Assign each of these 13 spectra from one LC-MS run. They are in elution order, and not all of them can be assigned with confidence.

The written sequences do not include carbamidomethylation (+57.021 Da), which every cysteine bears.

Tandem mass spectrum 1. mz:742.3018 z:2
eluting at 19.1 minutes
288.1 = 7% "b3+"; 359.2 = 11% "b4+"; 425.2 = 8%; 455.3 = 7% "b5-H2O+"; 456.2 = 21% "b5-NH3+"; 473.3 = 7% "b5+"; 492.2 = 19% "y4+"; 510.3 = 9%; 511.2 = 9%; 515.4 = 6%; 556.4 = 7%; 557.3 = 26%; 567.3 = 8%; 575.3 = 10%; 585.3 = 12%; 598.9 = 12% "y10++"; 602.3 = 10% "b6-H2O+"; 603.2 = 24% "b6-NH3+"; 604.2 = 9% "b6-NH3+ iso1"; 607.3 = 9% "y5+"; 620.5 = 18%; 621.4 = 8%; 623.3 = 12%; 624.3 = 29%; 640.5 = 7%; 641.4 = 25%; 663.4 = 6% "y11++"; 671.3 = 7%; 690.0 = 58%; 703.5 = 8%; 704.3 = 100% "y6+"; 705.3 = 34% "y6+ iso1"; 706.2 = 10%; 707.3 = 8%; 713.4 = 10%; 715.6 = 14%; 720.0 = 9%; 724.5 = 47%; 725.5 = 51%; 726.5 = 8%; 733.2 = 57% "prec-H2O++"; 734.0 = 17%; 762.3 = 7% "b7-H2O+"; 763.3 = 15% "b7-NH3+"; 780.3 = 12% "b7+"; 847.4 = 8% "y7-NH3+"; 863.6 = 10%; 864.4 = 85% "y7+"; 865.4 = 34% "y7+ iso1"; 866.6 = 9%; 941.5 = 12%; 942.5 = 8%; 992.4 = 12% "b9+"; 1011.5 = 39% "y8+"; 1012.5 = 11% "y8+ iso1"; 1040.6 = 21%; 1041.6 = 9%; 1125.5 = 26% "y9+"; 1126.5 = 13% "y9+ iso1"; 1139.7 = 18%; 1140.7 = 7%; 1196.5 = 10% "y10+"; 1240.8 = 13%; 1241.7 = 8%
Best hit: TGEANFCPN[Deamidated]CGQK
Conf.: probable, 95%
Modifications: deamidation on N9; Theoretical neutral mass: 1482.5868 Da; Precursor mass error: +1.5 ppm; Residues the ladder does not order: T1-G2, C10-K13

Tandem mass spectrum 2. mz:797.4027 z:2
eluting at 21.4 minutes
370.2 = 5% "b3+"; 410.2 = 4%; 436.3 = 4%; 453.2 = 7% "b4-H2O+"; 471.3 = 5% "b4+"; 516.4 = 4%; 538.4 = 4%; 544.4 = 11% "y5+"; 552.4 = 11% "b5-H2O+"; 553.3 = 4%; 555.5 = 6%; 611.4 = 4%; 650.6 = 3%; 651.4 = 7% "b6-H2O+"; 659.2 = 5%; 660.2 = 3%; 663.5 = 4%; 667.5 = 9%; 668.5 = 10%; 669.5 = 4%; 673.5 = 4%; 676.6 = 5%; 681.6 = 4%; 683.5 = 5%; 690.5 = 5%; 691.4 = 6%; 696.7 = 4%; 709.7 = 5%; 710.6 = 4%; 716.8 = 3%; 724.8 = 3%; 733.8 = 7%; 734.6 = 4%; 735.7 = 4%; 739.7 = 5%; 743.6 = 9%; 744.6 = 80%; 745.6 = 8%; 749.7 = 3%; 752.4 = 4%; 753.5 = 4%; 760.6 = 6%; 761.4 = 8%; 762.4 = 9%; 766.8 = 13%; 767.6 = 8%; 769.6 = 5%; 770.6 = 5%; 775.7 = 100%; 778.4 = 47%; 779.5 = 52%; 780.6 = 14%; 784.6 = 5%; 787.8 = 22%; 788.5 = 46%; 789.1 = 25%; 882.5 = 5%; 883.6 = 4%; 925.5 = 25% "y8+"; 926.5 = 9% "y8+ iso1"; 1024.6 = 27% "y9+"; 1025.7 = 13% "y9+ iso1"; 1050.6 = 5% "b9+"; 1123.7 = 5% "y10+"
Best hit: [Delta:H(2)C(2)]-TNQTVVHEDNAAIR
Conf.: probable, 85%
Modifications: an acetaldehyde adduct on the N-terminus; Theoretical neutral mass: 1592.7907 Da; Precursor mass error: +0.1 ppm; Residues the ladder does not order: T1-Q3, H7-D9, N10-R14

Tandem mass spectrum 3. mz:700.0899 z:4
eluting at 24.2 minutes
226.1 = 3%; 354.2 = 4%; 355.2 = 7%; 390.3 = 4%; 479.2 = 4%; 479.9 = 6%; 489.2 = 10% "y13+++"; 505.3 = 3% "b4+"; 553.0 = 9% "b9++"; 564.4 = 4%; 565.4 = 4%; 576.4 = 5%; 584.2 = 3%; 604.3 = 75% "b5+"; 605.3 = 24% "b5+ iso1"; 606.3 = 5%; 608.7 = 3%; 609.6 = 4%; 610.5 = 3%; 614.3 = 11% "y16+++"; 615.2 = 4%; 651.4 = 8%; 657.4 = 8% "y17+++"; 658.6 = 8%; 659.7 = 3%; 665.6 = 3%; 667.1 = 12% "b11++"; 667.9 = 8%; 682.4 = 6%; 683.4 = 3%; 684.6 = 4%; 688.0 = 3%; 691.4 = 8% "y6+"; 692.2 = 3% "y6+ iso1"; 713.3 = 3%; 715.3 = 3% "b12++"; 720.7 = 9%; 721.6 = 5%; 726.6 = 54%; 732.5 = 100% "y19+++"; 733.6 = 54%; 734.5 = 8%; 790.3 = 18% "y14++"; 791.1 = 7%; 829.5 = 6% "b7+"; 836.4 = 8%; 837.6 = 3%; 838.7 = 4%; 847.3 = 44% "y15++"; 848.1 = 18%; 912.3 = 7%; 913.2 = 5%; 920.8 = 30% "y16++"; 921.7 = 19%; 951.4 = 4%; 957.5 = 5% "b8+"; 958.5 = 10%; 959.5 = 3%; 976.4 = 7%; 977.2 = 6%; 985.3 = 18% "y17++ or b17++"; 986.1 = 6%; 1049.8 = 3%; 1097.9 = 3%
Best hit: HGYFVPQQFNNPSNPEIHRQ[Deamidated]TTGK
Conf.: possible, 60%
Lower-ranked matches: HGYFVPQQFNNPSNPEIHR[Deamidated]QTTGK - unlikely, 10%; HGYFVPQQFNNPSN[Deamidated]PEIHRQTTGK - unlikely, 10%
Localization is not certain.

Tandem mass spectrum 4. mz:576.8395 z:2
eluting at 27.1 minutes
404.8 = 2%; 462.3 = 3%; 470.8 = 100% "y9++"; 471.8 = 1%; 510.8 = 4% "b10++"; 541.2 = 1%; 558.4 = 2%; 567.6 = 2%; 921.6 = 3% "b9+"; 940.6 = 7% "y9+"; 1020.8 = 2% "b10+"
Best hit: LVPGEGRIVVN
Conf.: likely, 80%

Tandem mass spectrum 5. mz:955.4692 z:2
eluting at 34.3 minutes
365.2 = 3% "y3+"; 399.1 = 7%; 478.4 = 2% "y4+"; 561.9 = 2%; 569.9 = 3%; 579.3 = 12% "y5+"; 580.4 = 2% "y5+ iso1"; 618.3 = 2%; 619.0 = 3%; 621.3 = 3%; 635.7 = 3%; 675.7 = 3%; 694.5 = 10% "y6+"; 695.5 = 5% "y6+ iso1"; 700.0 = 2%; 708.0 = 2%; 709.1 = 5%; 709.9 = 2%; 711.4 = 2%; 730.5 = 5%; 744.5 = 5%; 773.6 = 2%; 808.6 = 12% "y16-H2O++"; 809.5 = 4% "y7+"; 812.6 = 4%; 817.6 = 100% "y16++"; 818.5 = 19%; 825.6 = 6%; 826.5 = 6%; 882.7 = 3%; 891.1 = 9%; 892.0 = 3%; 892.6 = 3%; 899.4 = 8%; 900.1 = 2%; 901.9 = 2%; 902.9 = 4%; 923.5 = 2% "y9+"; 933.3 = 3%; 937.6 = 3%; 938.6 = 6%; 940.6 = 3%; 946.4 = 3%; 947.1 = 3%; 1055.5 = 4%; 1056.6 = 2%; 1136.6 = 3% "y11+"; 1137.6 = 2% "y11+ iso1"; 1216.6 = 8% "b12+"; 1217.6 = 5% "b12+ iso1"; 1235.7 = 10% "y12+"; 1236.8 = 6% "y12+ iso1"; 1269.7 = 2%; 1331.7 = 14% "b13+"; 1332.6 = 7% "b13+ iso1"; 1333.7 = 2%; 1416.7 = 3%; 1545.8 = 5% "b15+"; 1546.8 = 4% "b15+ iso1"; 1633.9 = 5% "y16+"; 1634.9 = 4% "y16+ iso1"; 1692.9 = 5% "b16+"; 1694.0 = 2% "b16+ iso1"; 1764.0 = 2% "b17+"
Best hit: IYPGEN[Deamidated]VGRGGDDTLFAK
Conf.: probable, 95%
Modifications: deamidation on N6; Theoretical neutral mass: 1908.9218 Da; Precursor mass error: +1.1 ppm; Residues the ladder does not order: I1-Y2, P3-N6, G8-R9

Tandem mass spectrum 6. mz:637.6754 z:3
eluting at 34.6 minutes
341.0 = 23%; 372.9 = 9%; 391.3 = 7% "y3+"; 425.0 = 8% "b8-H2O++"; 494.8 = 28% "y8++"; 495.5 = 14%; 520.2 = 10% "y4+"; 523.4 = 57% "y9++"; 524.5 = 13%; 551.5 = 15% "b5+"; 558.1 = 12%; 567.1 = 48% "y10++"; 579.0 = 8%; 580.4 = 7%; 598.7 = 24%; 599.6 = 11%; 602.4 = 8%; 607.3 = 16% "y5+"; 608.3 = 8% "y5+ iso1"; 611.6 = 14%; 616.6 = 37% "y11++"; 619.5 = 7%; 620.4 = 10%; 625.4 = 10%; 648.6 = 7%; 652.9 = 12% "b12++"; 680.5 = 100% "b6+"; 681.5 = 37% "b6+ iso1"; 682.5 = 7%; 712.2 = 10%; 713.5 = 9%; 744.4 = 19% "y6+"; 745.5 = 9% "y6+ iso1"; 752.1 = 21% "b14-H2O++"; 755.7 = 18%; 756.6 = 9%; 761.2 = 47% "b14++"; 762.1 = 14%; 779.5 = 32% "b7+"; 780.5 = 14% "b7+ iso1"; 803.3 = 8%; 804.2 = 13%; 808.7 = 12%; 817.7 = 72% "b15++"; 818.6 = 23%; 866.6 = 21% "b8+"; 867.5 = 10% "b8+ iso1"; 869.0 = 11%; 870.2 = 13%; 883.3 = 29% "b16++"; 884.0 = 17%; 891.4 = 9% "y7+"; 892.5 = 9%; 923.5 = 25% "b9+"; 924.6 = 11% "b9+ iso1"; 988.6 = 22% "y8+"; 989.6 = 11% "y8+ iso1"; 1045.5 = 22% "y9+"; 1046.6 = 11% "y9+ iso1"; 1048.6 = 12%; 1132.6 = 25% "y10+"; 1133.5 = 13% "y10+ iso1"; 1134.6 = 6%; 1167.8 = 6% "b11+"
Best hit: RAIPLEVSGPFHSELMK
Conf.: confident, 99%
Modifications: none; Theoretical neutral mass: 1910.0084 Da; Precursor mass error: -2.1 ppm; Residues the ladder does not order: R1-L5

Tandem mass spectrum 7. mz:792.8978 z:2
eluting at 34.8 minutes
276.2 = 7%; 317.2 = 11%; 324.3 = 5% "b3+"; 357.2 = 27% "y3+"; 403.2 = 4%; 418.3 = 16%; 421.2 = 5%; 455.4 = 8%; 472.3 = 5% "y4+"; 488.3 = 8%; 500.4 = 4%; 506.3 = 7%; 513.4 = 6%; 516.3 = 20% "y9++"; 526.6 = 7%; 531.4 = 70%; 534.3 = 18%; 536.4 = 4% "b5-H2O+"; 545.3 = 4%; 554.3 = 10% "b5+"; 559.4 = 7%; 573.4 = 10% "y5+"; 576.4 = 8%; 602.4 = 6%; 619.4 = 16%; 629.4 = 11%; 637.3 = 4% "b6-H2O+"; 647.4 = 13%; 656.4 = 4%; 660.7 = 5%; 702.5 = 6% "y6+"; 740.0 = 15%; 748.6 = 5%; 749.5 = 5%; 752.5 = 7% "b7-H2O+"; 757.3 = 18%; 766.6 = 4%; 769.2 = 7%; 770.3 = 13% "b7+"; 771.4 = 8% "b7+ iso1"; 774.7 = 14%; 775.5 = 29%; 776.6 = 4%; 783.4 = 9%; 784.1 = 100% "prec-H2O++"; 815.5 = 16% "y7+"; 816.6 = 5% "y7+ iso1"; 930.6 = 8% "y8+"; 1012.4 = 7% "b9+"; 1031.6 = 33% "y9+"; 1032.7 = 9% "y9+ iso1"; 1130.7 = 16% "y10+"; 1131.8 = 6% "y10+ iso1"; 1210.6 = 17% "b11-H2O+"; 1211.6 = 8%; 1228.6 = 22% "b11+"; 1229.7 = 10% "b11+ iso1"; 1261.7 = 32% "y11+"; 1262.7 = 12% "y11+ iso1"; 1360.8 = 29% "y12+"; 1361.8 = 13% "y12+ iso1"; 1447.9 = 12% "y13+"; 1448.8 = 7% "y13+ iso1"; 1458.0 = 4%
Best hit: HSVMVTDLQ[Deamidated]TDPLK
Conf.: confident, 99%
Modifications: deamidation on Q9; Theoretical neutral mass: 1583.7865 Da; Precursor mass error: -3.4 ppm; Residues the ladder does not order: P12-K14

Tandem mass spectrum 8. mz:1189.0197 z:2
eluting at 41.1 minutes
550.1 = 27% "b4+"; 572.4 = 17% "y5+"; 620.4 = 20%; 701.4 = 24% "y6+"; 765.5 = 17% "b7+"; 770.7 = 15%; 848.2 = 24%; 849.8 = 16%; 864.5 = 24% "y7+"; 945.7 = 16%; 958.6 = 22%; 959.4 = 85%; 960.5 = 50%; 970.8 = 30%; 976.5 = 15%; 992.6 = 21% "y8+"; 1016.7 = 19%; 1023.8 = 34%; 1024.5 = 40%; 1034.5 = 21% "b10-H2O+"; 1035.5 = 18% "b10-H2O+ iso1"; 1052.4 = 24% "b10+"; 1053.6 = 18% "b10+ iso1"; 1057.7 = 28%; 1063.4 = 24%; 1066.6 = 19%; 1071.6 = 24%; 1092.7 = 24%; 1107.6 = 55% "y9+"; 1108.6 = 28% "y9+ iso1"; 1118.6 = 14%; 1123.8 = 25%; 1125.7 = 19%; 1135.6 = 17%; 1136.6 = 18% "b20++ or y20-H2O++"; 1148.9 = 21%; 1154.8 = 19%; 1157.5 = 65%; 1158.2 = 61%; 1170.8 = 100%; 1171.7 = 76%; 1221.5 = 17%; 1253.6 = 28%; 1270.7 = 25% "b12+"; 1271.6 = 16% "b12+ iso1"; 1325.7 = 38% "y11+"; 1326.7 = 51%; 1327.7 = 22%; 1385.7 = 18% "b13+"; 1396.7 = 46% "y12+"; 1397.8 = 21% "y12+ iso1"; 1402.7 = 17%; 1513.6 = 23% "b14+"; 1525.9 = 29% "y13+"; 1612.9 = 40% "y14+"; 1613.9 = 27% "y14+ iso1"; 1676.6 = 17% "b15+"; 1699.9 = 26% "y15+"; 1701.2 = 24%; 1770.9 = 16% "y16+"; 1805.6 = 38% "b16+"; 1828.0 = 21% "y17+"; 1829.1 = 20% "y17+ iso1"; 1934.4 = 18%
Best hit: SM[Oxidation]WEGASSEAFADQYEQLKPS
Conf.: confident, 98%
Modifications: oxidation on M2; Theoretical neutral mass: 2376.0216 Da; Precursor mass error: +1.4 ppm; Residues the ladder does not order: S1-E4, F11-A12, Q17-S21

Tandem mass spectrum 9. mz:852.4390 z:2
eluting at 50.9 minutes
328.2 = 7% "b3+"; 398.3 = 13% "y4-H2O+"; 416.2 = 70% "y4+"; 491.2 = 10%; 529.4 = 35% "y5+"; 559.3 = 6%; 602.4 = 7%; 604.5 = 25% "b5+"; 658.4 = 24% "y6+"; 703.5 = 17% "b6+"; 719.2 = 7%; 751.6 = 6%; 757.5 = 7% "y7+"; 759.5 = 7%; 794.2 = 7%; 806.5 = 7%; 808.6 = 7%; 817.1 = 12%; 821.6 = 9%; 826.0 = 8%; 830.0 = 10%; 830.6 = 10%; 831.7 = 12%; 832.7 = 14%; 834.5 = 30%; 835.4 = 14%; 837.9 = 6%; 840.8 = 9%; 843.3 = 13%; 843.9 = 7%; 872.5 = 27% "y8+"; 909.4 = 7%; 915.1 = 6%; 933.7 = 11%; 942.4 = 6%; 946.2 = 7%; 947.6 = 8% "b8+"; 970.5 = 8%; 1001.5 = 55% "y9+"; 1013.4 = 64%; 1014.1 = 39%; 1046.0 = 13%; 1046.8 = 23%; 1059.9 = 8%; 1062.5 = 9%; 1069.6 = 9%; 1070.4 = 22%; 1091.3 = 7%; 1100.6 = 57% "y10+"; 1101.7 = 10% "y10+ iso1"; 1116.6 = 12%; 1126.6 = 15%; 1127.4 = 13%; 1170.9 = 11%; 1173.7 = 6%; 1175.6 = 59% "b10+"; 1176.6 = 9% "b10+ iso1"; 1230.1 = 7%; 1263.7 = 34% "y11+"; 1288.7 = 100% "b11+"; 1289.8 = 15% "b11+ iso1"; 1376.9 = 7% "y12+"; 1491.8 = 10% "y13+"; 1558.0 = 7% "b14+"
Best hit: VIDLYVEDVELPN[Deamidated]GK
Conf.: probable, 90%
Modifications: deamidation on N13; Theoretical neutral mass: 1702.8665 Da; Precursor mass error: -1.8 ppm; Residues the ladder does not order: V1-I2, P12-G14

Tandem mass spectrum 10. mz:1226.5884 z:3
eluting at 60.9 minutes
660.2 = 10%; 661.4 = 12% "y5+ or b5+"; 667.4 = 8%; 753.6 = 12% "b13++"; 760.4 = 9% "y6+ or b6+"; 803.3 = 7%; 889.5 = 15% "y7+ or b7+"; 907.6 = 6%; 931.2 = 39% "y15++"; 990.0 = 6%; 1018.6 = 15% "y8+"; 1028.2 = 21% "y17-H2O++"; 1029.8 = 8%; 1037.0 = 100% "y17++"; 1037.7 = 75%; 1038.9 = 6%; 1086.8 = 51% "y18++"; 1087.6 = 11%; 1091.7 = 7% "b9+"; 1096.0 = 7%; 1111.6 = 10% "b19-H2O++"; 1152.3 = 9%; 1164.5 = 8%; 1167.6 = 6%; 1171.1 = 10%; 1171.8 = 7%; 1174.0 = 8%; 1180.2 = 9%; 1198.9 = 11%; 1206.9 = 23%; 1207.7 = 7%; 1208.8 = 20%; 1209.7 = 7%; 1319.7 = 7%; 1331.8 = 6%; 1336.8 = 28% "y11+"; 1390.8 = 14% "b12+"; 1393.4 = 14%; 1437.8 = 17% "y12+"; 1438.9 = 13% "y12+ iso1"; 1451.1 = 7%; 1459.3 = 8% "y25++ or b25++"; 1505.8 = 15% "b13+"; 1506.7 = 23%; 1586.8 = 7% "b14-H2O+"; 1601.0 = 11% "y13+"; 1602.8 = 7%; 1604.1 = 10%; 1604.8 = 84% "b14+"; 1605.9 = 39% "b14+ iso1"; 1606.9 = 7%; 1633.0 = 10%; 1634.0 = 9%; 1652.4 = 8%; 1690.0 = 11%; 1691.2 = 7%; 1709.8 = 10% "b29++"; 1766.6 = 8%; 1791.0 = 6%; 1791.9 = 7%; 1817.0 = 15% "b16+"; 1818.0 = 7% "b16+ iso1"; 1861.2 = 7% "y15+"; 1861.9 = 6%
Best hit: RLLDYVEDSDLADVPDPYYTGNFEEVCQLIK picked at isotope +1
Conf.: confident, 98%
Modifications: only the fixed ones; Theoretical neutral mass: 3675.7291 Da; Residues the ladder does not order: R1-S9, D10-A12, P15-D16, P17-Y18, G21-F23, E24-L29, I30-K31

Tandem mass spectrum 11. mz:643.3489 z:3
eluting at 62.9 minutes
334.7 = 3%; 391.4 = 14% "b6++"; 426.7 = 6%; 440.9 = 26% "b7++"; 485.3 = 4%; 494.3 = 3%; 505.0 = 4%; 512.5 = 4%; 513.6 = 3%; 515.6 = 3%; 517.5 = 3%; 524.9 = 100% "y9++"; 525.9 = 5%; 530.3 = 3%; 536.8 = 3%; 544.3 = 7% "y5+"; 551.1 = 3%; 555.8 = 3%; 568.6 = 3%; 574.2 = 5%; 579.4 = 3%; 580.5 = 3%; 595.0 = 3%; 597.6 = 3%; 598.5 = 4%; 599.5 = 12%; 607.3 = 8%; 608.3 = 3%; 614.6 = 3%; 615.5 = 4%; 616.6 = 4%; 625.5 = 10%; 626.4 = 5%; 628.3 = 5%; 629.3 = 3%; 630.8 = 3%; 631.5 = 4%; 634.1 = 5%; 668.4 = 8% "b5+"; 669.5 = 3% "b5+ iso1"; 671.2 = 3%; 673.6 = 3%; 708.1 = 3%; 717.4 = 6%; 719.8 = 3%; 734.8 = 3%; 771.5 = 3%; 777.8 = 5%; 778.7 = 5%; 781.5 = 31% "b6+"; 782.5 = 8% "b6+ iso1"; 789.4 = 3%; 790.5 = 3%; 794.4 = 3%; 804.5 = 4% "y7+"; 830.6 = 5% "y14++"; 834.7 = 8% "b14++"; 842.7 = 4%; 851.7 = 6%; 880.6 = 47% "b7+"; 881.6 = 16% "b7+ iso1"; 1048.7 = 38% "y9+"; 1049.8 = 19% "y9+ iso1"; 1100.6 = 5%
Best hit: [Delta:H(2)C(2)]-ELRDQLVPFMEGLLNK
Conf.: likely, 80%

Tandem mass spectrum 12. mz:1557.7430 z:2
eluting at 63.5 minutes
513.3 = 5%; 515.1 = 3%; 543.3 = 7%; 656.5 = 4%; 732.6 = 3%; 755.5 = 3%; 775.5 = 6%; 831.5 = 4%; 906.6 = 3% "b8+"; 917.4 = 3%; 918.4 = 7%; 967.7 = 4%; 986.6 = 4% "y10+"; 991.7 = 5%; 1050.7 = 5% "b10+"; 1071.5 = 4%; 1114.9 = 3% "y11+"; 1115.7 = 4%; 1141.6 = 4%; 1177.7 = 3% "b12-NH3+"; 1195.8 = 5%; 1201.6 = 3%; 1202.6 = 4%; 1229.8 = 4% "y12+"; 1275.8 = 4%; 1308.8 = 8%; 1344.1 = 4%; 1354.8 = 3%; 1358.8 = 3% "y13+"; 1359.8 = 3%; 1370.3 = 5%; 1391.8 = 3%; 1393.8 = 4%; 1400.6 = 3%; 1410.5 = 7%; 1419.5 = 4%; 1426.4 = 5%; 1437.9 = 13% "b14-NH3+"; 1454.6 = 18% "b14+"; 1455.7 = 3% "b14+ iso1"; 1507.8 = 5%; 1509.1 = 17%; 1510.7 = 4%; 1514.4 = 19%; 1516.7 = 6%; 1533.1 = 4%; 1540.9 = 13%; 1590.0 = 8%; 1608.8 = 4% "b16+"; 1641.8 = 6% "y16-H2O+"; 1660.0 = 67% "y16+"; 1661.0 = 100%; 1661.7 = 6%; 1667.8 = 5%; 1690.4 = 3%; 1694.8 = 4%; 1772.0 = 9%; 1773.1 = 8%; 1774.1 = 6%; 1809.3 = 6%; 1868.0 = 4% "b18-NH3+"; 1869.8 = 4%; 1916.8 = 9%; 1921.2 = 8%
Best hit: AENYSLEVGSGSFIPGFEDQLVGLEAGAEK picked at isotope +1
Conf.: unlikely, 25%
Lower-ranked matches: AENYSLEVGSGSFIPGFEDQ[Deamidated]LVGLEAGAEK - unlikely, 15%
Either deamidation, or the instrument picked a heavier isotope.

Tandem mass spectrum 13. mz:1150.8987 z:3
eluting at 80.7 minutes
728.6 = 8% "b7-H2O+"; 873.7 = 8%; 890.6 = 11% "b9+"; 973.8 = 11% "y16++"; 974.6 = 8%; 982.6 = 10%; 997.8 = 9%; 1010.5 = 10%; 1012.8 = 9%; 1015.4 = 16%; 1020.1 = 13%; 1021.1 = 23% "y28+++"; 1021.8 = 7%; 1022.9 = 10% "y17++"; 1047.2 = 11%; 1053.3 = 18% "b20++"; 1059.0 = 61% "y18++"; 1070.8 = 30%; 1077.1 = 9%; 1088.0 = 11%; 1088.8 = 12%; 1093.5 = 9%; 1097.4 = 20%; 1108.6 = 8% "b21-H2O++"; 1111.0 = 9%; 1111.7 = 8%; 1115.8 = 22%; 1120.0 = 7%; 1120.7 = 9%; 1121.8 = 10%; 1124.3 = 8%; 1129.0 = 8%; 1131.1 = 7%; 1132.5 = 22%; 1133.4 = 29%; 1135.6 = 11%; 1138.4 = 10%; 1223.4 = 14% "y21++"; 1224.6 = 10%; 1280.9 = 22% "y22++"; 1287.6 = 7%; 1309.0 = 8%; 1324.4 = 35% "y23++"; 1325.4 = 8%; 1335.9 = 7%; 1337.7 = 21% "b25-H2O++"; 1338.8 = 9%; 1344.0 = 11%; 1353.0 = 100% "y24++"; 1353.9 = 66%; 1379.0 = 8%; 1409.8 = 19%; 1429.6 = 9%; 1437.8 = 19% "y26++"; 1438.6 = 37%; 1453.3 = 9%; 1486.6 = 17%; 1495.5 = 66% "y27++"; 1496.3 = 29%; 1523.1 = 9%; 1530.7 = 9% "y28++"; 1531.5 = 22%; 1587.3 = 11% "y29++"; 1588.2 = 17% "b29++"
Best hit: YLLAN[Deamidated]GLGSDTDIAVQDDIEEEESLDIVRQK picked at isotope +1
Conf.: possible, 45%
Lower-ranked matches: YLLANGLGSDTDIAVQ[Deamidated]DDIEEEESLDIVRQK picked at isotope +1 - unlikely, 30%; YLLAN[Deamidated]GLGSDTDIAVQDDIEEEESLDIVRQ[Deamidated]K - unlikely, 5%

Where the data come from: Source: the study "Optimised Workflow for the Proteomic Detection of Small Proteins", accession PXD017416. Taxonomy: Bacillus subtilis subsp. subtilis str. 168. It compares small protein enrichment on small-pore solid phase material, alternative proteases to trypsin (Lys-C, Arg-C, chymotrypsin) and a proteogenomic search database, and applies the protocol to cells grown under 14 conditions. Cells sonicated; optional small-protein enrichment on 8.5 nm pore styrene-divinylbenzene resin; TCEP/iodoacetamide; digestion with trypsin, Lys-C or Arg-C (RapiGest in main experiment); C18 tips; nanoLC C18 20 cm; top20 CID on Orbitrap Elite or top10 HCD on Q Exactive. The sample: strain: 168 trp+; material: cells (intracellular proteins); extract: Lys-C digest; method: LTQ Orbitrap Elite, CID. Proteins were proteolysed with trypsin. Fragmentation was carried out by CID. Fragment m/z values are accurate only to about 0.5.